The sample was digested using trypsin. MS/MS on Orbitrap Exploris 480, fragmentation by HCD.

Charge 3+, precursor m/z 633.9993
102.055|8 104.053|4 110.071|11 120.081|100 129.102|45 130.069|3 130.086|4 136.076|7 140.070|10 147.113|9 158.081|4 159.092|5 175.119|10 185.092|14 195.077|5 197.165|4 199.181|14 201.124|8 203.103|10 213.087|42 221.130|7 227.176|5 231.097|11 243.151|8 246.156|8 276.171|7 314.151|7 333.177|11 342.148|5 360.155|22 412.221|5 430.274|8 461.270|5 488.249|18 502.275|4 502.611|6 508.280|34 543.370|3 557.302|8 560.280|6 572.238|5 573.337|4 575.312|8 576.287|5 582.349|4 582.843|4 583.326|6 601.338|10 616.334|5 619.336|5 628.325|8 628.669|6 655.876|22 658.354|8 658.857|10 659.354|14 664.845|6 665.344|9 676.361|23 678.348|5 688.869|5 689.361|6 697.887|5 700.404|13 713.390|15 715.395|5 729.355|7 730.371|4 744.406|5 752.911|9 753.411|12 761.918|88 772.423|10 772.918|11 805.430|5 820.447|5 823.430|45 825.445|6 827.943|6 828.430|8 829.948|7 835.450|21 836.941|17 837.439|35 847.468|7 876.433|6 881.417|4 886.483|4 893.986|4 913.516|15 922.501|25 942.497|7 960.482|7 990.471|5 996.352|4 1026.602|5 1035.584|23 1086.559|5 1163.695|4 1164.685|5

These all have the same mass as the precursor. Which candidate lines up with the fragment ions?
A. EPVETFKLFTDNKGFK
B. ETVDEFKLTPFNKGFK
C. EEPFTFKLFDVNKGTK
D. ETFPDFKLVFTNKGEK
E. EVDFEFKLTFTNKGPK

D
b and y ions matched to peaks: 2 for A, 3 for B, 2 for C, 15 for D and 1 for E.

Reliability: almost certain
Fragment matches:
a1 102.055
imm. F 120.081
y1-H2O 129.102
y2-NH3^2 130.069
y1-NH3 130.086
y1 147.113
a2 203.103
b2-H2O 213.087
b2 231.097
internal-FK 276.171
y3 333.177
b3-H2O 360.155
y7^2 412.221
y4 461.270
internal-PDFK 488.249
y13^3 508.280
y5-H2O 557.302
b5-H2O 572.238
y10-H2O^2 573.337
y5 575.312
y10^2 582.349
internal-PDFKL 601.338
p-NH3^3 628.325
y11^2 655.876
y6-H2O 658.354
y6 676.361
internal-PDFKLV 700.404
y12^2 713.390
y13-H2O^2 752.911
y13-NH3^2 753.411
y13^2 761.918
y7-H2O 805.430
y7 823.430
y14^2 835.450
y8 922.501
b8-H2O 960.482
y9 1035.584